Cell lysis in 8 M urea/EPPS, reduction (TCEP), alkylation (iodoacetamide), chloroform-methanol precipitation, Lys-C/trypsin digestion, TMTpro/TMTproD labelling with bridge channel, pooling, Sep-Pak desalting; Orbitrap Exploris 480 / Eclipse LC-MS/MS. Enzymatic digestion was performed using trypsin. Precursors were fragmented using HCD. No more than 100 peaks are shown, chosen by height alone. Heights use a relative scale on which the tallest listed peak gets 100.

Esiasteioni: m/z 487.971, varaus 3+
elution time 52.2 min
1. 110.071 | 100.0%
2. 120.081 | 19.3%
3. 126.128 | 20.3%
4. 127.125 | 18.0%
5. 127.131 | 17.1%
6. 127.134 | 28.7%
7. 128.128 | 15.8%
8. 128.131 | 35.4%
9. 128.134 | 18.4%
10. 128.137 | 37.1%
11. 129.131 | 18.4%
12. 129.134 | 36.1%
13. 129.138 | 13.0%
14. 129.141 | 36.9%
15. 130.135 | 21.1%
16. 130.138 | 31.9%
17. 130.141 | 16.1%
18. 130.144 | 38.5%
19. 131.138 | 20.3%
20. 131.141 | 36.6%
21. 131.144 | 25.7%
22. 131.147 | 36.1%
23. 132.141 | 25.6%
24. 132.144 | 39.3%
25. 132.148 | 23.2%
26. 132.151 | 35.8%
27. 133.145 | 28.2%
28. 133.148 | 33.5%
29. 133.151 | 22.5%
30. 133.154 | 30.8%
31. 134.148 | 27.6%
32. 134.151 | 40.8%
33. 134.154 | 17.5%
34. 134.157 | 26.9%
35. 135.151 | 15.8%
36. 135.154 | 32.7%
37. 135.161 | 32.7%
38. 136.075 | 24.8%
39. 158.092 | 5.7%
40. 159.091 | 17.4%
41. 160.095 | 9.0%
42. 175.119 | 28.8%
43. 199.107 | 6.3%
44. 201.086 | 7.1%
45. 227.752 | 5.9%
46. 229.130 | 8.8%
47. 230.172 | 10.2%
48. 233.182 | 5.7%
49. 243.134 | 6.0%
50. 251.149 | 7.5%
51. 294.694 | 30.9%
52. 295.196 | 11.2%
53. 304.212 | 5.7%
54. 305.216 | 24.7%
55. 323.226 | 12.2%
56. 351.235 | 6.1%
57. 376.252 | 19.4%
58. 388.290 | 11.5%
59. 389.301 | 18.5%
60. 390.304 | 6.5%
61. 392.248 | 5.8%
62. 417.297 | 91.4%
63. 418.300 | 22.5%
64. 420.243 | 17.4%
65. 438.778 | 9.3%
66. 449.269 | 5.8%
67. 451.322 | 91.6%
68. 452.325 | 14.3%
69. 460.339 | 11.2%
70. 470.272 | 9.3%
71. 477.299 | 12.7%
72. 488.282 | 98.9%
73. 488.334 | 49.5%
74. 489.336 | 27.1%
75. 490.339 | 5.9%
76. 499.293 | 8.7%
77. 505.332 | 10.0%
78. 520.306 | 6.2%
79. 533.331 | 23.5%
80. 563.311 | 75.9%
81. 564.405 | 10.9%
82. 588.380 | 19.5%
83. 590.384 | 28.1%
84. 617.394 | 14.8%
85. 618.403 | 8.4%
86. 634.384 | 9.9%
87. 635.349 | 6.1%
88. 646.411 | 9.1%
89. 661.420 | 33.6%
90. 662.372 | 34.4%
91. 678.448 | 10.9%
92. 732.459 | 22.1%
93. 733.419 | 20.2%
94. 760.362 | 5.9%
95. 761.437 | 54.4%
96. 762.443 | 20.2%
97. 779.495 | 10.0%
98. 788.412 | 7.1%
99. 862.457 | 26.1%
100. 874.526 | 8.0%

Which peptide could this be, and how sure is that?
#1 (+304.21)-DLLDLHK(+304.21) (98%)

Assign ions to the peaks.
110.071 imm H, 126.128 reporter, 127.125 reporter, 127.131 reporter, 127.134 reporter, 128.128 reporter, 128.131 reporter, 128.134 reporter, 128.137 reporter, 129.131 reporter, 129.134 reporter, 129.138 reporter, 129.141 reporter, 130.135 reporter, 130.138 reporter, 130.141 reporter, 130.144 reporter, 131.138 reporter, 131.141 reporter, 131.144 reporter, 131.147 reporter, 132.141 reporter, 132.144 reporter, 132.148 reporter, 132.151 reporter, 133.145 reporter, 133.148 reporter, 133.151 reporter, 133.154 reporter, 134.148 reporter, 134.151 reporter, 134.154 reporter, 134.157 reporter, 135.151 reporter, 135.154 reporter, 135.161 reporter, 294.694 y2^2, 295.196 y2^2 isotope, 305.216 cleaved tag, 351.235 y3^2, 392.248 a1, 420.243 b1, 451.322 y1, 452.325 y1 isotope, 505.332 a2, 533.331 b2, 588.380 y2, 646.411 b3, 761.437 b4, 762.443 b4 isotope, 874.526 b5

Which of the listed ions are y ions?
y1, y2 and y3.

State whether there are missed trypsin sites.
No.